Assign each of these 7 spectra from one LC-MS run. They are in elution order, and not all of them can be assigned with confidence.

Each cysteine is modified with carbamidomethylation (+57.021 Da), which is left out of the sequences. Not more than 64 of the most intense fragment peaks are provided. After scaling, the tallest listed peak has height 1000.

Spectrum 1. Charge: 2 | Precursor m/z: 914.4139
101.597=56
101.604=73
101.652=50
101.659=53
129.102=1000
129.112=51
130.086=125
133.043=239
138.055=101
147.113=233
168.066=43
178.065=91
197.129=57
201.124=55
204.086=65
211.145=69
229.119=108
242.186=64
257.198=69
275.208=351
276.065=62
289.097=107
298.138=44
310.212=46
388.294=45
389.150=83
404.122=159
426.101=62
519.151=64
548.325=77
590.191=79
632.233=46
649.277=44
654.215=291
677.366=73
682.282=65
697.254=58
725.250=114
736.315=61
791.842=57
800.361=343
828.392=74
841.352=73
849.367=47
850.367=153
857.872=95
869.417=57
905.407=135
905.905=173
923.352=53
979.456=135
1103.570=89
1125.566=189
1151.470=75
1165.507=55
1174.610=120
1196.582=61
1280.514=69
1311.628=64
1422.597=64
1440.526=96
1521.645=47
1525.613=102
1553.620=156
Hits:
1) IDCQDAPTVEECIKK, carrying a sodium ion in place of a proton (+21.982 Da) at an undetermined site (0.90)
Fragment annotation: y1 147.11; y2 275.21; y3 388.29; y4 548.33; y5 677.37; y9 1103.57; y10 1174.61; y11 1311.63; y13++ 800.36; y14++ 857.87; b2 229.12; b3 389.15; b5 654.22; b6 725.25; b8 923.35; b10 1151.47; b11 1280.51; b12 1440.53; b13 1553.62; b14++ 841.35; y1-H2O 129.10; y1-NH3 130.09; y2-H2O 257.20; y13-NH3++ 791.84; y14-NH3++ 849.37; a2 201.12; a6 697.25; prec-H2O++ 905.41; prec-NH3++ 905.91; int IK 242.19; int DC 276.07; int CQ 289.10; int DCQ 404.12; immonium C(cam) 133.04

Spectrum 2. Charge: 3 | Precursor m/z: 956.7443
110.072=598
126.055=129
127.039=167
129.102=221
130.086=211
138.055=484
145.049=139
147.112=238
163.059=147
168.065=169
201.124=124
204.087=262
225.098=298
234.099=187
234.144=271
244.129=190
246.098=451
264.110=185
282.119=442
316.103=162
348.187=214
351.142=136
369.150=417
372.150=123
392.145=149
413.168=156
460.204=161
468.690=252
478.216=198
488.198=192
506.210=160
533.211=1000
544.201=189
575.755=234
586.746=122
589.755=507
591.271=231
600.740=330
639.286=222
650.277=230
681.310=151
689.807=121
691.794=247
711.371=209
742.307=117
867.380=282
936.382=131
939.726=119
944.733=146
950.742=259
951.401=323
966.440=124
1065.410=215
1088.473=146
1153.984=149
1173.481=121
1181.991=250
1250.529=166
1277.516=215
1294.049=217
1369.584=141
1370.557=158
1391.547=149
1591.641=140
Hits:
1) GSHSHGMGGQEIVTVNCEVFENENSK plus a sodium ion in place of a proton (+21.982 Da), site not determined (0.90)
Source protein: Fetuin B (fetub, A0A1S3KK24) | Residues: 236-261
Fragment annotation: y1 147.11; y2 234.14; y3 348.19; y5 591.27; y7 867.38; y8 966.44; y10 1277.52; y11 1391.55; y13 1591.64; y22++ 1250.53; y23++ 1294.05; b3 282.12; b4 369.15; b5 506.21; b10 936.38; b10++ 468.69; b11 1065.41; b11++ 533.21; b12++ 589.76; b13++ 639.29; b14++ 689.81; y1-H2O 129.10; y1-NH3 130.09; y4-NH3 460.20; b3-H2O 264.11; b4-H2O 351.14; b5-H2O 488.20; a5 478.22; prec-H2O+++ 950.74; int VT 201.12; int SH 225.10; int GGQE 372.15; immonium H 110.07

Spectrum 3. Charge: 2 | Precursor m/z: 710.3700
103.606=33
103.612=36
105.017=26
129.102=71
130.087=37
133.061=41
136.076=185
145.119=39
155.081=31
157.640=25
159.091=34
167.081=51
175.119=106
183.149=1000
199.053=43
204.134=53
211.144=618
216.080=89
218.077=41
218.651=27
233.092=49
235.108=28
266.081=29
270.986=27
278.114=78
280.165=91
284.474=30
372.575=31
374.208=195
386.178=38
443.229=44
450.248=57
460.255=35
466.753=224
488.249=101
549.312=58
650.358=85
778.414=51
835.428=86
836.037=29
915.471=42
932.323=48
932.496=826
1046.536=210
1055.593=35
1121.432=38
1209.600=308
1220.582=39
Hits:
1) PIYNPGQTVQFR (0.99)
Monoisotopic mass: 1418.7306 Da | Backbone bonds with an ion: 9 of 11
Fragment annotation: y1 175.12; y3 450.25; y4 549.31; y5 650.36; y6 778.41; y7 835.43; y8 932.50; y8++ 466.75; y9 1046.54; y10 1209.60; b2 211.14; b3 374.21; b4 488.25; y8-NH3 915.47; a2 183.15; a4 460.26; int PG 155.08; int YN 278.11; immonium Y 136.08

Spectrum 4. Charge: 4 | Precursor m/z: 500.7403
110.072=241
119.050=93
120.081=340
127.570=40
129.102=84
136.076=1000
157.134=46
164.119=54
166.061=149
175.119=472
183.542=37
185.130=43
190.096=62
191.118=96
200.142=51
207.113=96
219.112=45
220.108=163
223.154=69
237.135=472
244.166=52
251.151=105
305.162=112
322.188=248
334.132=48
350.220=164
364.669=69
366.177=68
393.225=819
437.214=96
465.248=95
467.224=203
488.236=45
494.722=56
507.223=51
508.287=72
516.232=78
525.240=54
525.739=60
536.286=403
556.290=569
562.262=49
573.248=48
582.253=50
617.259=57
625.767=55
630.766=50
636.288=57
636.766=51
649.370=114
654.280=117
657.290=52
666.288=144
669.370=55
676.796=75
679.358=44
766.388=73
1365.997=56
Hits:
1) VHLDAITSDDAGNIYAFR + a sodium ion in place of a proton (+21.982 Da) (site open) (0.90)
Source protein: Hemopexin (hpxa, A0A1S3PQV6) | Residues: 262-279
Fragment annotation: y1 175.12; y2 322.19; y3 393.23; y4 556.29; y5 669.37; y10++ 582.25; y11++ 625.77; b2 237.14; b3 350.22; b4 465.25; b5 536.29; b6 649.37; b13++ 666.29; y2-NH3 305.16; y6-NH3 766.39; y10-H2O++ 573.25; y11-NH3++ 617.26; b13-H2O++ 657.29; a5 508.29; int AI-CO 157.13; int AI 185.13; int AF-CO 191.12; int AF 219.11; int HL-CO 223.15; int HL 251.15; int HLD 366.18; int HLDA 437.21; immonium H 110.07; immonium F 120.08; immonium Y 136.08

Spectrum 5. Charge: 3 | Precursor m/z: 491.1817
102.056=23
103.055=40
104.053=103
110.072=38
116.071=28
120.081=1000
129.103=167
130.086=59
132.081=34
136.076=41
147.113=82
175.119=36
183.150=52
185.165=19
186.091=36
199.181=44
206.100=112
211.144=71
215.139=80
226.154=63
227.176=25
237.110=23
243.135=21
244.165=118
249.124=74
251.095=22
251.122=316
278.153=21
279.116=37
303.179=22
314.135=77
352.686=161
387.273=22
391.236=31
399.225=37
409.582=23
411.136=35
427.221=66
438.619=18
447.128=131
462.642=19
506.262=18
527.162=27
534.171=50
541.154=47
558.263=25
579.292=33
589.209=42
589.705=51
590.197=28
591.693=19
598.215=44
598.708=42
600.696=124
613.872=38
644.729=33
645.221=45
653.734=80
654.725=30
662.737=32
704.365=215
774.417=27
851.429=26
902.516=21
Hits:
1) FENSMMDMGFPK with a calcium ion in place of two protons (+37.947 Da); the site is not settled (0.90)
Source protein: Proteoglycan 4 isoform X1 (LOC106584136, A0A1S3PA95) | Residues: 587-598
Fragment annotation: y1 147.11; y2 244.17; y3 391.24; y5 579.29; y10++ 598.22; y11++ 662.74; y1-H2O 129.10; y1-NH3 130.09; y2-H2O 226.15; y10-H2O++ 589.21; y10-NH3++ 589.71; y11-H2O++ 653.73; a2 249.12; immonium E 102.06; immonium M 104.05; immonium F 120.08

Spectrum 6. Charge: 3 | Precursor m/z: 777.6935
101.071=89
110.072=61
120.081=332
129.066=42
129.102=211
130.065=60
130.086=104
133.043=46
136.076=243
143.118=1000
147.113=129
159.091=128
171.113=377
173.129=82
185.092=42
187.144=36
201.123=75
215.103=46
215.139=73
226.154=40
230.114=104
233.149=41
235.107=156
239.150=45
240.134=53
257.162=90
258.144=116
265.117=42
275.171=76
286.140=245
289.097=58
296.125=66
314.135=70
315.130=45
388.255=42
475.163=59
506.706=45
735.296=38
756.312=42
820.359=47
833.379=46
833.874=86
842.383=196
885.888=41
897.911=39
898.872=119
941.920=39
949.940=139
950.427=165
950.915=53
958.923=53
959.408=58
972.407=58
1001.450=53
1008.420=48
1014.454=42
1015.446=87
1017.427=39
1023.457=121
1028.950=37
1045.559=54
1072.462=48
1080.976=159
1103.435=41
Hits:
1) AVDFSQPQEAETQVNNFIQK, carrying a potassium ion in place of a proton (+37.956 Da) at an undetermined site (0.40)
Fragment annotation: y1 147.11; y2 275.17; y3 388.26; y14++ 842.38; y16++ 949.94; y18++ 1080.98; b2 171.11; b3 286.14; y1-H2O 129.10; y1-NH3 130.09; y2-H2O 257.16; y14-H2O++ 833.38; y14-NH3++ 833.87; y15-NH3++ 897.91; y18-NH3++ 1072.46; a2 143.12; a3 258.14; int VD 215.10; int TQ 230.11; int FS 235.11; immonium Q 101.07; immonium F 120.08

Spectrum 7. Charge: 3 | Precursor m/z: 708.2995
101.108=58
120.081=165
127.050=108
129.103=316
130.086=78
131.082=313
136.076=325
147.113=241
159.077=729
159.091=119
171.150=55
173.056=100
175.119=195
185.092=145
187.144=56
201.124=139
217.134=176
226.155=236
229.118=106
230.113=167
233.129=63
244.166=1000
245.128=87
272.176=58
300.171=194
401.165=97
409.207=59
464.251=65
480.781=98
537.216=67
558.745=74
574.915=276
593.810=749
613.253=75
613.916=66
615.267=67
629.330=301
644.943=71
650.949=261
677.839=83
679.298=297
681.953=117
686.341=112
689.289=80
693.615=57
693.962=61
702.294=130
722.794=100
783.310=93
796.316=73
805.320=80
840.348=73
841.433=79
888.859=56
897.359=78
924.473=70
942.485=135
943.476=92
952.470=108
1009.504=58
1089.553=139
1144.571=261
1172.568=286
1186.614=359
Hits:
1) GDLDLTYTNLNADGTCWR plus a calcium ion in place of two protons (+37.947 Da), site not determined (0.40)
Fragment annotation: y1 175.12; y5 679.30; y13++ 805.32; y15+++ 613.25; y16+++ 650.95; y17+++ 689.29; b2 173.06; b4 401.17; y13-H2O++ 796.32; prec-H2O+++ 702.29; immonium Y 136.08; immonium W 159.09

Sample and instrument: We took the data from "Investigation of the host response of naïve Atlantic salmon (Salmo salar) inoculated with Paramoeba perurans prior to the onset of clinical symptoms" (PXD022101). Source species: Salmo salar. Sample conditions: material: blood serum. The protein sample was treated with trypsin for digestion. Spectra were recorded on Q Exactive using HCD fragmentation.